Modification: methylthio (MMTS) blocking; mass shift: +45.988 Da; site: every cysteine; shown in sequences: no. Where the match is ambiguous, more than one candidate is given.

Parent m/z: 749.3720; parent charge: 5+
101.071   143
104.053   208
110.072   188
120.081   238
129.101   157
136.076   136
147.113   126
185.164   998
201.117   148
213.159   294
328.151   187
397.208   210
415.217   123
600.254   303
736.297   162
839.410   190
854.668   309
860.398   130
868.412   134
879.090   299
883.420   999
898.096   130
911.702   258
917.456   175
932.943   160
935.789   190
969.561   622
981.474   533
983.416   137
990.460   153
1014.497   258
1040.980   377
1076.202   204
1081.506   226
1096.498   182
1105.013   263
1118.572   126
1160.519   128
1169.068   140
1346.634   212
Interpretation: VLDGMSVVHLIELQQTDEHDRPLHDCVIVNSGK (prob. 90%)
Modified residues: only the fixed ones
Chemical formula: C159H260N46O52S3
Monoisotopic mass: 3741.8277 Da
Mass error: -1.1 ppm
Intensity explained: 49%
Backbone bonds with an ion: 12 of 32
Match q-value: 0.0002
Taxon: Gallus gallus
Measured neutral mass: 3741.824 Da
Fragment assignments: 101.071 immonium Q, 104.053 immonium M, 110.072 immonium H, 129.101 y1-H2O, 147.113 y1, 185.164 a2, 213.159 b2, 860.398 y22 3+, 868.412 y15 2+, 898.096 y23 3+, 932.943 y16 2+, 935.789 y24 3+, 981.474 y25 3+, 990.460 y17 2+, 1014.497 y26 3+, 1040.980 y18 2+, 1096.498 y19-NH3 2+, 1105.013 y19 2+, 1160.519 y20-NH3 2+, 1346.634 y23 2+

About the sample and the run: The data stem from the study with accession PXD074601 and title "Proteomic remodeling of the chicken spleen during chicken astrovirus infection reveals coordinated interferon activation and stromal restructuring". The sample derives from Gallus gallus. Sample details: strain: specific-pathogen-free White Leghorn; material: spleen; time: 4 days post-infection. The proteins were cleaved with trypsin. Analysis was carried out on Q Exactive.